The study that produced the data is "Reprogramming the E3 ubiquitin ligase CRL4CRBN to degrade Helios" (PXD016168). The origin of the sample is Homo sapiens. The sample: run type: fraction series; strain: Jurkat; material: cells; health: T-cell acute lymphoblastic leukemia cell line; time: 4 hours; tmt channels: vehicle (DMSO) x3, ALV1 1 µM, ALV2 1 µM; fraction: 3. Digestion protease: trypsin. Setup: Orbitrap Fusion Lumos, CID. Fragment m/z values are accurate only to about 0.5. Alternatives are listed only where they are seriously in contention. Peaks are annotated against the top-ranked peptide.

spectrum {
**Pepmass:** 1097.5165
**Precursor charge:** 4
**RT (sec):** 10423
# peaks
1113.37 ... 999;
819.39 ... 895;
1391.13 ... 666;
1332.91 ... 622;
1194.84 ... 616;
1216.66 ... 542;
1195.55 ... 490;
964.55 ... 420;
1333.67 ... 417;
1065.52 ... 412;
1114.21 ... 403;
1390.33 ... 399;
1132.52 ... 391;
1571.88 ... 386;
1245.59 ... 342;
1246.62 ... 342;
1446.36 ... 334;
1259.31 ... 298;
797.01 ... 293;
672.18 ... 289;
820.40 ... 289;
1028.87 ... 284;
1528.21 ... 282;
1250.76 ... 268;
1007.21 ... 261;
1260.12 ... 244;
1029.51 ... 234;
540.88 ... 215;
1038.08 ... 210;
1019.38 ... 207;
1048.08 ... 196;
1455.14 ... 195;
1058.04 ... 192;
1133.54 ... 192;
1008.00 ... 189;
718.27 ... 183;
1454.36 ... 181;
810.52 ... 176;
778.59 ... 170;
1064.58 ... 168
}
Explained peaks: 1029.51 -> y6 | 810.52 -> y11++ | 1007.21 -> y14++ +YDD | 1064.58 -> y15++ +D | 1113.37 -> y16++ +P | 1194.84 -> y17++ +Y | 797.01 -> y17+++ | 1259.31 -> y18++ +E | 1332.91 -> y19++ +F | 1390.33 -> y20++ +D | 1454.36 -> y21++ +Q | 1048.08 -> y23+++ +SF | 718.27 -> b4 | 819.39 -> b5 +T | 1132.52 -> b8 +PSE | 1245.59 -> b9 +L | 820.40 -> b5 M+1 | 1133.54 -> b8 M+1
ID: (+229.16)-ETEETPSELSFQDFEYPDYDDYRAEAFLHQQK(+229.16) as its M+1 isotope - unlikely
Neutral mass: 4386.037 Da (M+1 peak)